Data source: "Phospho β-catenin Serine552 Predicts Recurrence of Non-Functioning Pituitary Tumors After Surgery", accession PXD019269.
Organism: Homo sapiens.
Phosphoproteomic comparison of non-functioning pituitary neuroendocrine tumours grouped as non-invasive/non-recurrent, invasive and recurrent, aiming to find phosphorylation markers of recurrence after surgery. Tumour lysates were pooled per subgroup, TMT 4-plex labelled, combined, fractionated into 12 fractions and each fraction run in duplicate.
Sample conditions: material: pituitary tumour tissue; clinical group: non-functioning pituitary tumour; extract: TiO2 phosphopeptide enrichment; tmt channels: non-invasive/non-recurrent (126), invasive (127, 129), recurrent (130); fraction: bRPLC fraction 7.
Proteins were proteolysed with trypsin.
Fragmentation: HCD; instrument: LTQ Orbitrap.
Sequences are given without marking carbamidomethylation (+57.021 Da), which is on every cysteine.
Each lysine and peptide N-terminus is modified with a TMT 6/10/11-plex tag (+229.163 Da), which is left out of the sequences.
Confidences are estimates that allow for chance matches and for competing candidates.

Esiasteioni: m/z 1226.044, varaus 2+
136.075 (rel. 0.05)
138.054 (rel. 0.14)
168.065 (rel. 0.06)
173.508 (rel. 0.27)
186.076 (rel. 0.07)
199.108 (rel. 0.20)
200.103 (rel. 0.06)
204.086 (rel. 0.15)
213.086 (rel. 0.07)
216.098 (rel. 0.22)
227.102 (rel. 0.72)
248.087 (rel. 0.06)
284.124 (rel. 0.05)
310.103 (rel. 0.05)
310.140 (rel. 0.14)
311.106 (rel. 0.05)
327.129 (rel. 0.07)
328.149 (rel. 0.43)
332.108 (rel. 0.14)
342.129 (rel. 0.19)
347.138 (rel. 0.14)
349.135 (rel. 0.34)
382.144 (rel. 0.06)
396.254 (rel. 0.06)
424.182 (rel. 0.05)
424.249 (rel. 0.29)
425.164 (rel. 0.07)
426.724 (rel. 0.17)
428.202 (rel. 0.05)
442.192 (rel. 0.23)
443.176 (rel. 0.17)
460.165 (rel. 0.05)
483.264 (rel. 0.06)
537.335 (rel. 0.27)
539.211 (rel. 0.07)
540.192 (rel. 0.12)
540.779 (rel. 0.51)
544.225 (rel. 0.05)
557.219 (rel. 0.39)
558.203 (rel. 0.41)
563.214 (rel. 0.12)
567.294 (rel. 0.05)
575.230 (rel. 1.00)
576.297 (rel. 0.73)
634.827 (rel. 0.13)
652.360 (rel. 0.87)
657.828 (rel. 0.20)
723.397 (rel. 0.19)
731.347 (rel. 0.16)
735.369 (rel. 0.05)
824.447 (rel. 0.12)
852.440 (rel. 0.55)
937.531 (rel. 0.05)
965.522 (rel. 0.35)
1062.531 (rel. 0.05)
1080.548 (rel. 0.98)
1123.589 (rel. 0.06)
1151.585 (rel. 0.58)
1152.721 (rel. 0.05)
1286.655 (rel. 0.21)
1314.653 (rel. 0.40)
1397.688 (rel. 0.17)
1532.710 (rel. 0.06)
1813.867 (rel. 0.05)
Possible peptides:
- GHLDAELDAYM(+15.99)AQTDPETND | 99%
Modifications: oxidation on M11 | Chemical formula: C99[13C]4H156N25[15N]O41S | Explained intensity: 77% | Bond coverage: 14 of 19 | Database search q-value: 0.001 | Taxon: Homo sapiens
Fragment ions:
136.075 (rel. 0.05) (imm Y)
138.054 (rel. 0.14) (?)
168.065 (rel. 0.06) (?)
173.508 (rel. 0.27) (?)
186.076 (rel. 0.07) (?)
199.108 (rel. 0.20) (internal PE-CO)
200.103 (rel. 0.06) (internal AQ)
204.086 (rel. 0.15) (?)
213.086 (rel. 0.07) (internal DP)
216.098 (rel. 0.22) (internal TN)
227.102 (rel. 0.72) (internal PE)
248.087 (rel. 0.06) (y2)
284.124 (rel. 0.05) (?)
310.103 (rel. 0.05) (?)
310.140 (rel. 0.14) (internal PET-H2O)
311.106 (rel. 0.05) (internal YM(+15.99))
327.129 (rel. 0.07) (?)
328.149 (rel. 0.43) (internal PET)
332.108 (rel. 0.14) (y3-NH3)
342.129 (rel. 0.19) (internal DPE)
347.138 (rel. 0.14) (internal M(+15.99)AQ)
349.135 (rel. 0.34) (y3)
382.144 (rel. 0.06) (internal AYM(+15.99))
396.254 (rel. 0.06) (a2)
424.182 (rel. 0.05) (?)
424.249 (rel. 0.29) (b2)
425.164 (rel. 0.07) (?)
426.724 (rel. 0.17) (?)
428.202 (rel. 0.05) (?)
442.192 (rel. 0.23) (internal QTDP)
443.176 (rel. 0.17) (internal TDPE)
460.165 (rel. 0.05) (y4-H2O)
483.264 (rel. 0.06) (?)
537.335 (rel. 0.27) (b3)
539.211 (rel. 0.07) (?)
540.192 (rel. 0.12) (?)
540.779 (rel. 0.51) (?)
544.225 (rel. 0.05) (?)
557.219 (rel. 0.39) (y5-H2O)
558.203 (rel. 0.41) (y5-NH3)
563.214 (rel. 0.12) (?)
567.294 (rel. 0.05) (?)
575.230 (rel. 1.00) (y5)
576.297 (rel. 0.73) (?)
634.827 (rel. 0.13) (?)
652.360 (rel. 0.87) (b4)
657.828 (rel. 0.20) (b10++)
723.397 (rel. 0.19) (b5)
731.347 (rel. 0.16) (b11++)
735.369 (rel. 0.05) (?)
824.447 (rel. 0.12) (a6)
852.440 (rel. 0.55) (b6)
937.531 (rel. 0.05) (a7)
965.522 (rel. 0.35) (b7)
1062.531 (rel. 0.05) (b8-H2O)
1080.548 (rel. 0.98) (b8)
1123.589 (rel. 0.06) (a9)
1151.585 (rel. 0.58) (b9)
1152.721 (rel. 0.05) (?)
1286.655 (rel. 0.21) (a10)
1314.653 (rel. 0.40) (b10)
1397.688 (rel. 0.17) (b11-CH4SO)
1532.710 (rel. 0.06) (b12)
1813.867 (rel. 0.05) (?)